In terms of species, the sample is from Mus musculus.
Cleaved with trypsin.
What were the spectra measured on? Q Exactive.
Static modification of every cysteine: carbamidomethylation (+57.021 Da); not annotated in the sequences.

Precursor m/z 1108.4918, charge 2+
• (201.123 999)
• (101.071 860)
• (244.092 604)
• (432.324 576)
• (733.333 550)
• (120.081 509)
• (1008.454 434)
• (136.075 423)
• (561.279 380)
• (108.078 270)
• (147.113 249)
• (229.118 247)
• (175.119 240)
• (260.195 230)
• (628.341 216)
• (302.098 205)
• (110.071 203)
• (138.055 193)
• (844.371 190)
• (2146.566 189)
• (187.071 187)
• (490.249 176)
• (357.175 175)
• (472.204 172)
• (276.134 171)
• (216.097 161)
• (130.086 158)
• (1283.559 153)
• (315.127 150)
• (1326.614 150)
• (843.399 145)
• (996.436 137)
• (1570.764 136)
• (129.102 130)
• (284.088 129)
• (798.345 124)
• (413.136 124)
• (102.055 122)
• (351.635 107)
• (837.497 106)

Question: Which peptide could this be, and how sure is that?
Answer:
1. DLQDAENFFQFQGDADDLK (0.99)

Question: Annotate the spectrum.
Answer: Imm-Q at 101.071, Imm-E at 102.055, Imm-F at 120.081, y1-H2O at 129.102, y1-NH3 at 130.086, y1 at 147.113, int DA at 187.071, a2 at 201.123, int QD-CO at 216.097, b2 at 229.118, int QD at 244.092, y2 at 260.195, int FQ at 276.134, int DAD at 302.098, int QDA at 315.127, b3 at 357.175, b4 at 472.204, y4 at 490.249, y5 at 561.279, y7 at 733.333, y8-NH3 at 844.371, y9 at 1008.454

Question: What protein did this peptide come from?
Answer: Spectrin beta chain, erythrocytic (Sptb, P15508), residues 730 to 748.

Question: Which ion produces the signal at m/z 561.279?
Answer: The peak at m/z 561.279 belongs to y5, i.e. the last 5 residues (ADDLK), charge 1+.